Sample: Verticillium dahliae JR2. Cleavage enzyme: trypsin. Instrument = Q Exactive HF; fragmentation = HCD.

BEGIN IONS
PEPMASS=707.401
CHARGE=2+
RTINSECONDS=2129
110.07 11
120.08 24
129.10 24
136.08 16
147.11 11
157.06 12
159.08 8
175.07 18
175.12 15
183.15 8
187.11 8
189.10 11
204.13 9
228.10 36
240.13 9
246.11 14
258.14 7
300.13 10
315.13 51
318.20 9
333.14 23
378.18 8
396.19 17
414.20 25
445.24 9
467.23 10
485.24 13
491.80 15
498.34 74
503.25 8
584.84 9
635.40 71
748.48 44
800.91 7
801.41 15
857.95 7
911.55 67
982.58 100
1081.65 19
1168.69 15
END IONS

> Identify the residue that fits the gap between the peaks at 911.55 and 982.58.
Gap of 71.03 observed, consistent with residue mass 71.04 for alanine (A).

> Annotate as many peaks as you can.
| m/z | ion |
|---|---|
| 175.12 | y1 |
| 498.34 | y4 |
| 635.40 | y5 |
| 748.48 | y6 |
| 911.55 | y7 |
| 982.58 | y8 |
| 491.80 | y8++ |
| 1081.65 | y9 |
| 1168.69 | y10 |
| 584.84 | y10++ |
| 175.07 | b2 |
| 246.11 | b3 |
| 333.14 | b4 |
| 503.25 | b6 |
| 157.06 | b2-H2O |
| 228.10 | b3-H2O |
| 315.13 | b4-H2O |
| 414.20 | b5-H2O |
| 485.24 | b6-H2O |
| 159.08 | int. SA |
| 187.11 | int. SV |
| 240.13 | int. ASV-H2O |
| 258.14 | int. ASV |
| 110.07 | H immonium |
| 136.08 | Y immonium |

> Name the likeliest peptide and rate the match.
SSASVAYIHPILR
Certainty: secure